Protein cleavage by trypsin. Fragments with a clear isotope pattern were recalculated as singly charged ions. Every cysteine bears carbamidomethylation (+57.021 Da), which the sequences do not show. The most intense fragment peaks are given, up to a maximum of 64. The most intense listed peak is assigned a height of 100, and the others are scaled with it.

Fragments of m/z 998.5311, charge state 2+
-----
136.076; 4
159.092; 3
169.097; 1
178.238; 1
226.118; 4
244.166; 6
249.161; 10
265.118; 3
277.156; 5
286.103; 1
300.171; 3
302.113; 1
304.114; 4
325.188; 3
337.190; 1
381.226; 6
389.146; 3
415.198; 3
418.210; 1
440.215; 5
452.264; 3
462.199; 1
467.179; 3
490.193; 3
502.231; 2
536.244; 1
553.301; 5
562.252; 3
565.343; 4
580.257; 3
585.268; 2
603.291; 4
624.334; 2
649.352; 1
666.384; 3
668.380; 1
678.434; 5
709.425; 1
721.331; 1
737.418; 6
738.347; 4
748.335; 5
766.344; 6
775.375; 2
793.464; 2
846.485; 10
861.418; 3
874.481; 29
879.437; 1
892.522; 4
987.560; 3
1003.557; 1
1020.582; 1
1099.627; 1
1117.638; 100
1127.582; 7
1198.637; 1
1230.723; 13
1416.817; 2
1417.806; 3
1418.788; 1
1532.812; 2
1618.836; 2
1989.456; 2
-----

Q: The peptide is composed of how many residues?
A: It has 17 residues.

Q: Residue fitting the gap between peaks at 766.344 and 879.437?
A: Gap of 113.093 observed, consistent with residue mass 113.084 for leucine or isoleucine (L/I).

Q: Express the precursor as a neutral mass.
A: 1995.048 Da, which is the difference m/z − 1.00728 multiplied by 2.

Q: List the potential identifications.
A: LYTSDWLPQVDILAHPK (99%)

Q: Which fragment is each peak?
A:
ion	m/z
immonium Y	136.08
immonium W	159.09
PQ internal	226.12
y2	244.17
a2	249.16
YT internal	265.12
b2	277.16
TSD-H2O internal	286.10
WL internal	300.17
DW internal	302.11
TSD internal	304.11
PQV internal	325.19
y3	381.23
SDW internal	389.15
DWL internal	415.20
PQVD internal	440.22
y4	452.26
YTSD internal	467.18
TSDW internal	490.19
SDWL internal	502.23
PQVDI internal	553.30
b5-H2O	562.25
y5	565.34
b5	580.26
PQVDIL internal	666.38
y6	678.43
a6	738.35
b6-H2O	748.34
b6	766.34
y7	793.46
b7-H2O	861.42
b7	879.44
y8	892.52
y9-NH3	1003.56
y9	1020.58
y10-H2O	1099.63
y10	1117.64
y11	1230.72
y12	1416.82
y14	1618.84

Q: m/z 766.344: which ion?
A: m/z 766.344: b6, the first 6 residues (LYTSDW), charge 1+.

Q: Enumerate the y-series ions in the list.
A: y2, y3, y4, y5, y6, y7, y8, y9, y10, y11, y12 and y14.

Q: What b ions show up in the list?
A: b2, b5, b6 and b7.

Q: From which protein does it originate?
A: UDP-glucuronosyltransferase (LOC113496210, A0A7E5VSP3, Trichoplusia ni), residues 334 to 350.